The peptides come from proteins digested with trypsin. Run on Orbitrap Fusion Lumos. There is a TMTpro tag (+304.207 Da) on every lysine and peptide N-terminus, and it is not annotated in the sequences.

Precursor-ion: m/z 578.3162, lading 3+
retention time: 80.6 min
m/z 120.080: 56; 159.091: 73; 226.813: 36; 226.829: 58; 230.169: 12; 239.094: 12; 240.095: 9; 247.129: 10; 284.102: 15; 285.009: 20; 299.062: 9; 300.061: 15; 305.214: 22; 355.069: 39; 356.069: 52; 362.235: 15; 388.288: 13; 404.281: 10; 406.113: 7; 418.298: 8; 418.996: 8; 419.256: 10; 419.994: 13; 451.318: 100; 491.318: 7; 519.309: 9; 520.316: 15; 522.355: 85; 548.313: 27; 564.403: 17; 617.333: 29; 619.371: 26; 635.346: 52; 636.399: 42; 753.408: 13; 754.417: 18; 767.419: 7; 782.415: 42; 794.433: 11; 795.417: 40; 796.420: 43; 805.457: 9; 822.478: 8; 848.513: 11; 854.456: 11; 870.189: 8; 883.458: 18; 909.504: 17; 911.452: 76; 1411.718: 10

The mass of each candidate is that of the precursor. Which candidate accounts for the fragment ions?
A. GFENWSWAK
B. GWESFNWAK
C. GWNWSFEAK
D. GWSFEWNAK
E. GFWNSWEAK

D, sequence GWSFEWNAK.

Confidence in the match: 99%
Peaks accounted for:
451.318: y1
522.355: y2
636.399: y3
822.478: y4
362.235: b1
548.313: b2
635.346: b3
782.415: b4
911.452: b5
619.371: y3-NH3
805.457: y4-NH3
617.333: b3-H2O
520.316: a2
754.417: a4
883.458: a5
120.080: immonium F
159.091: immonium W
305.214: whole tag